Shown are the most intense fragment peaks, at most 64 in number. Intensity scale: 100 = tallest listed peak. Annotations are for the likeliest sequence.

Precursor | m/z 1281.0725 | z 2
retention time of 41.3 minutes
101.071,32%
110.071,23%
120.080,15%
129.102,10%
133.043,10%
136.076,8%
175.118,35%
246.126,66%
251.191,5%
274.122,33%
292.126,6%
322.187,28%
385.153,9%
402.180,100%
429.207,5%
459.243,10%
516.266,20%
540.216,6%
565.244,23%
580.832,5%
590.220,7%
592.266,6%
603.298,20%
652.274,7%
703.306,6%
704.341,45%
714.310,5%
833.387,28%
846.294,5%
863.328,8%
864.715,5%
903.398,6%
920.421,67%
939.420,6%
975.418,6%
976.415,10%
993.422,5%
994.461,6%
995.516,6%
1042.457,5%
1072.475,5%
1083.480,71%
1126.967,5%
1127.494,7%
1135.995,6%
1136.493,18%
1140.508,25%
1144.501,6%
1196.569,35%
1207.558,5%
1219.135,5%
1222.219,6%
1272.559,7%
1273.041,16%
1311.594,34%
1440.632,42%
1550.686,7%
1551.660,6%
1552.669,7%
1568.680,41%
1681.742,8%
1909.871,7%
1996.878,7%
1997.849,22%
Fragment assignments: 175.118 y1+, 322.187 y2+, 459.243 y3+, 516.266 y4+, 603.298 y5+, 704.341 y6+, 833.387 y7+, 920.421 y8+, 1083.480 y9+, 1196.569 y10+, 1311.594 y11+, 1440.632 y12+, 1568.680 y13+, 1909.871 y16+, 1996.878 y17+, 1144.501 y19++, 274.122 b2+, 402.180 b3+, 565.244 b4+, 652.274 b5+, 903.398 y8-NH3+, 1550.686 y13-H2O+, 1551.660 y13-NH3+, 1135.995 y19-NH3++, 385.153 b3-NH3+, 863.328 b7-NH3+, 975.418 b8-H2O+, 976.415 b8-NH3+, 133.043 a1+, 246.126 a2+, 1272.559 parent-NH3++, 292.126 internal QY, 429.207 internal SNNL, 101.071 immonium Q, 110.071 immonium H, 120.080 immonium F, 136.076 immonium Y, 1552.669 y13-NH3+ M+1
Proposed peptides:
#1 C(cam)LQYSNNLQEDIYSETSGHFR	confident
Modified residues: carbamidomethylation on C1 | Formula: C109H161N31O39S | Intensity explained: 81% | Backbone bonds with an ion: 17 of 20 | From protein: Annexin A10 (ANXA10, Q9UJ72) | Location: 132-152 | Observed mass: 2560.130 Da | Residues whose order the peaks leave open: C1-L2, N6-L8

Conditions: The sample comes from Homo sapiens. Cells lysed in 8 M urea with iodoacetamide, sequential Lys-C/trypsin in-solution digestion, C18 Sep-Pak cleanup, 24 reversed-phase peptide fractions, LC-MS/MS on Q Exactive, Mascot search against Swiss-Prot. Sample conditions: run type: fraction series; strain: HCCLM3; material: cells; health: hepatocellular carcinoma; method: Q Exactive, data-dependent LC-MS/MS. Fragmentation = HCD.